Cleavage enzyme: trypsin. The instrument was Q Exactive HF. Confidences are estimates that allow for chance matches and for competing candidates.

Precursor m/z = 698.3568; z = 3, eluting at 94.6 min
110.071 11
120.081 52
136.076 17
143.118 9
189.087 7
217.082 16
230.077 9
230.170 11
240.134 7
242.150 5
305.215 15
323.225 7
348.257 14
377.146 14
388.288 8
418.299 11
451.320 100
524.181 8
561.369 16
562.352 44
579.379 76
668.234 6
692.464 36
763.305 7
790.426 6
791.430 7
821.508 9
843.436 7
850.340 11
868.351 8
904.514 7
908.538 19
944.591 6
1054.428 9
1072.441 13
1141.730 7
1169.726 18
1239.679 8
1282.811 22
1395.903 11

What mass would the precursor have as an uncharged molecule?
A neutral mass of 2092.049 Da follows from (m/z − 1.00728) × 3.

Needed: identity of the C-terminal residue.
Lysine, symbol K.

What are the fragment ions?
* 451.320 = y_1
* 579.379 = y_2
* 692.464 = y_3
* 821.508 = y_4
* 908.538 = y_5
* 230.077 = b_2
* 377.146 = b_3
* 524.181 = b_4
* 668.234 = b_6
* 868.351 = b_8
* 1072.441 = b_10
* 561.369 = y_2-H2O
* 562.352 = y_2-NH3
* 763.305 = b_7-H2O
* 850.340 = b_8-H2O
* 1054.428 = b_10-H2O
* 189.087 = internal-SE-CO
* 217.082 = internal-SE
* 242.150 = internal-LQ
* 120.081 = F immonium
* 305.215 = tag ion

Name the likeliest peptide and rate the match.
NDFM(+15.99)GSLSFGISELQK(+304.21) (prob. 0.99)

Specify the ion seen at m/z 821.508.
The ion at m/z 821.508 is y_4, corresponding to the last 4 residues (ELQK), charge 1+.

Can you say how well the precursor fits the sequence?
By calculation the m/z is 698.3563, which means an error of +0.7 ppm.

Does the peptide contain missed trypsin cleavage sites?
Missed cleavages: none.